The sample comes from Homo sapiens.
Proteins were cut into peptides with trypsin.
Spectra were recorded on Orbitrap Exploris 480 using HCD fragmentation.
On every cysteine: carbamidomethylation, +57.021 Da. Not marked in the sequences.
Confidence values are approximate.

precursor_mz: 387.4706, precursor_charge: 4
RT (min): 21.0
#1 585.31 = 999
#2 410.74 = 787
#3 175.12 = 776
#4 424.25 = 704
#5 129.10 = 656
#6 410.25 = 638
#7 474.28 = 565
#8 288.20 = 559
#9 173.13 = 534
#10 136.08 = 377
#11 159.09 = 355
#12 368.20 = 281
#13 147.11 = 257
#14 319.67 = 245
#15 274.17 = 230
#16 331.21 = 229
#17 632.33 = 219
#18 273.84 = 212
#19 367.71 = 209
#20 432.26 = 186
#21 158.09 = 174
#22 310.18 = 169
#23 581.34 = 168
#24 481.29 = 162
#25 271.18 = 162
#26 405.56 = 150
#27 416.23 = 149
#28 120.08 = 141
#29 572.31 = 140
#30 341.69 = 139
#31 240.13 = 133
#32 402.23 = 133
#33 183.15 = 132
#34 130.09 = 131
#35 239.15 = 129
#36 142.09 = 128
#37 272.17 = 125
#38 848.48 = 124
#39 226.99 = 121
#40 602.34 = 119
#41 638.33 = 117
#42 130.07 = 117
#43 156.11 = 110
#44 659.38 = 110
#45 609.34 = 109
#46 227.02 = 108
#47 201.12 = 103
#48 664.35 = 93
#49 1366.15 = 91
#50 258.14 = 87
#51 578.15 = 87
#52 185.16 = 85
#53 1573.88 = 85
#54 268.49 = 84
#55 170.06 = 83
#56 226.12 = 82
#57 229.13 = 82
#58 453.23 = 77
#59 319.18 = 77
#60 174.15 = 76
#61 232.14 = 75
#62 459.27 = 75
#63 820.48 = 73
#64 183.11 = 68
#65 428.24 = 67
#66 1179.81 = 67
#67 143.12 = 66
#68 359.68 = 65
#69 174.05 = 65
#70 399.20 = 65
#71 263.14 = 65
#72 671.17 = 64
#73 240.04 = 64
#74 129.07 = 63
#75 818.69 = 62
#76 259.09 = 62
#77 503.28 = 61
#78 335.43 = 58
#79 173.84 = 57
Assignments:
175.12 → y1
288.20 → y2
474.28 → y3
602.34 → y4
240.13 → b2
368.20 → b3
638.33 → b5
319.67 → b5++
848.48 → b7
158.09 → y1-NH3
271.18 → y2-NH3
229.13 → y3-NH3++
585.31 → y4-NH3
341.69 → y5-NH3++
359.68 → b6-NH3++
416.23 → b7-NH3++
820.48 → a7
481.29 → int NRPI
159.09 → imm. W
Match: (pyro)-QKQNRPIPQWIR
Probability correct: 99%
Other possibilities: none in contention
Formula: C70H111N23O17
Calculated mass: 1545.8528 Da
Precursor mass error: +0.3 ppm
Explained intensity: 35%
Order not shown by the fragments: Q1-K2, N4-R5, P6-I7